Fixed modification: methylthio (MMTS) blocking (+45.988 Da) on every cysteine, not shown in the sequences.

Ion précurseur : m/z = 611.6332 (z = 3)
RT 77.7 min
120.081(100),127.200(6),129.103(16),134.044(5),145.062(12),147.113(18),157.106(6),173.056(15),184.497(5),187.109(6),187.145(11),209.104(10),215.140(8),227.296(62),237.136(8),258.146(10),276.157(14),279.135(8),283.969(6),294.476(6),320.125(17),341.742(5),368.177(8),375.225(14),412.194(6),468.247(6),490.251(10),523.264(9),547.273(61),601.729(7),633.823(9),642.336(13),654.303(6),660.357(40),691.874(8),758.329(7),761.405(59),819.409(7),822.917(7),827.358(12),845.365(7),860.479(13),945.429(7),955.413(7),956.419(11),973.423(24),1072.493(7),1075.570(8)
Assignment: DGFMVHASQVTLGDVEK (prob. 99%)
Monoisotopic mass: 1831.8774 Da
Share of listed intensity explained: 76%
Cleavages seen: 14 of 16
Stretches of unproven order: D1-G2, H6-A7
Ion assignments: 120.081 immonium F | 129.103 y1-H2O+ | 145.062 a2+ | 147.113 y1+ | 173.056 b2+ | 187.145 TL-CO internal | 209.104 HA internal | 215.140 TL internal | 237.136 VH internal | 258.146 y2-H2O+ | 276.157 y2+ | 320.125 b3+ | 368.177 MVH internal | 375.225 y3+ | 490.251 y4+ | 547.273 y5+ | 633.823 y12-NH3++ | 642.336 y12++ | 660.357 y6+ | 691.874 y13++ | 758.329 b7+ | 761.405 y7+ | 827.358 b8-H2O+ | 845.365 b8+ | 860.479 y8+ | 945.429 a9+ | 955.413 b9-H2O+ | 973.423 b9+ | 1072.493 b10+ | 1075.570 y10+

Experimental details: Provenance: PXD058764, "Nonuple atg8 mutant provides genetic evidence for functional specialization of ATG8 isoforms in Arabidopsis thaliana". The sample derives from Arabidopsis thaliana. Recorded for this sample: strain: Col-0; material: seedlings, 7-day-old; extract: streptavidin pull-down of biotinylated proteins, on-bead trypsin digest. The proteins had been digested by trypsin. Acquisition: HCD on Orbitrap Exploris 480.